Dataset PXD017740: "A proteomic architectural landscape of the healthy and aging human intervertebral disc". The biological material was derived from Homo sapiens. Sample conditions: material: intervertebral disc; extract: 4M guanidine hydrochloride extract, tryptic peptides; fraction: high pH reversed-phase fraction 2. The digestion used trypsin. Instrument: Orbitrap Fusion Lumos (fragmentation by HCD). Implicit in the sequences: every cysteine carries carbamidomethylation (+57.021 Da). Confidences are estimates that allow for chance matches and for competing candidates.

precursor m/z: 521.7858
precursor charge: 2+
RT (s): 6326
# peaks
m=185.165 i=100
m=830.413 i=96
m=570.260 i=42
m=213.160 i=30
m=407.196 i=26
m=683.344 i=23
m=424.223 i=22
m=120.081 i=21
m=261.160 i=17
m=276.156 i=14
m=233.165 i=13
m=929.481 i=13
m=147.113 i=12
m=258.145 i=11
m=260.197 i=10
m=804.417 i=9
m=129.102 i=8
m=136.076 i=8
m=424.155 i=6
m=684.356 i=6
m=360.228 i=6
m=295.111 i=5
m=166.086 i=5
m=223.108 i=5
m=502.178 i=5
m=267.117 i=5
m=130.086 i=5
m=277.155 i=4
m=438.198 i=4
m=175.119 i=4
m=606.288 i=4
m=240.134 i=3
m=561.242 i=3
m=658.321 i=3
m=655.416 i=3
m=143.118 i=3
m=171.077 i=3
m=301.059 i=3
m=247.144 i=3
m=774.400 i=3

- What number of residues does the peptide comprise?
  Number of residues: 8.

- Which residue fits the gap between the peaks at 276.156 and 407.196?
  They sit 131.040 apart, and that matches methionine (M) (residue mass 131.040).

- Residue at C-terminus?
  Residue: lysine (K).

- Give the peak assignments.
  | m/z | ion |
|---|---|
| 147.113 | y1 +K |
| 276.156 | y2 +E |
| 407.196 | y3 +M |
| 570.260 | y4 +Y |
| 683.344 | y5 +L |
| 830.413 | y6 +F |
| 929.481 | y7 +V |
| 213.160 | b2 +LV |
| 360.228 | b3 +F |
| 129.102 | y1-H2O |
| 130.086 | y1-NH3 |
| 258.145 | y2-H2O |
| 185.165 | a2 |
| 233.165 | int. FL-CO |
| 247.144 | int. VF |
| 261.160 | int. FL |
| 267.117 | int. YM-CO |
| 277.155 | int. LY |
| 295.111 | int. YM |
| 424.155 | int. YME |
| 424.223 | int. FLY |
| 120.081 | Imm-F |
| 136.076 | Imm-Y |

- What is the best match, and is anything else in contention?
  LVFLYMEK (confidence 99%)